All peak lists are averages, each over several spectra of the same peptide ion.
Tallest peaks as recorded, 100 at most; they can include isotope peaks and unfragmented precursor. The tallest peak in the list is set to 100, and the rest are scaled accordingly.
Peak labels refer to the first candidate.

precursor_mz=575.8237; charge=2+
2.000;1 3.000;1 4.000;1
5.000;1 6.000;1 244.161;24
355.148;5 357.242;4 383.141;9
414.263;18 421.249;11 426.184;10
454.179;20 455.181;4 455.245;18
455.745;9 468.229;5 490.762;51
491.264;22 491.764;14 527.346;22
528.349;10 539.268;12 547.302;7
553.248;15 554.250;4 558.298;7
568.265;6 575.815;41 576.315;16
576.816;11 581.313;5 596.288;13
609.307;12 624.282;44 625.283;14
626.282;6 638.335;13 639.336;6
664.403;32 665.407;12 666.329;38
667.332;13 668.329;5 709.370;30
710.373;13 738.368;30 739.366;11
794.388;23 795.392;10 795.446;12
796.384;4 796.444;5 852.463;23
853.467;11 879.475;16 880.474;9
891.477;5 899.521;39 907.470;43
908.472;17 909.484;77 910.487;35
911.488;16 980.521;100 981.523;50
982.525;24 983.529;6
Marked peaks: 244.16 y2 | 357.24 y3 | 414.26 y4 | 527.35 y5 | 664.40 y6 | 795.45 y7 | 852.46 y8 | 909.48 y9 | 455.25 y9 2+ | 980.52 y10 | 490.76 y10 2+ | 547.30 y11 2+ | 624.28 b7 | 794.39 b9 | 907.47 b10 | 596.29 a7 | 879.48 a10 | 575.82 parent 2+ | 383.14 int. GGMH | 421.25 int. HIGL | 455.75 y9 2+ isotope | 491.26 y10 2+ isotope | 491.76 y10 2+ 2nd isotope | 528.35 y5 isotope | 576.32 parent 2+ isotope | 576.82 parent 2+ 2nd isotope | 625.28 b7 isotope | 626.28 b7 2nd isotope | 665.41 y6 isotope | 795.39 b9 isotope | 796.38 b9 2nd isotope | 796.44 y7 isotope | 853.47 y8 isotope | 880.47 a10 isotope | 908.47 b10 isotope | 910.49 y9 isotope | 911.49 y9 2nd isotope | 981.52 y10 isotope | 982.53 y10 2nd isotope | 983.53 y10 3rd isotope
ID: GIAGGMHIGLPK (prob. 99%)
Backbone bonds with an ion: 10 of 11
Order taken from the database: P11-K12

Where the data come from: Sample organism: Zea mays. Ions fragmented via CID.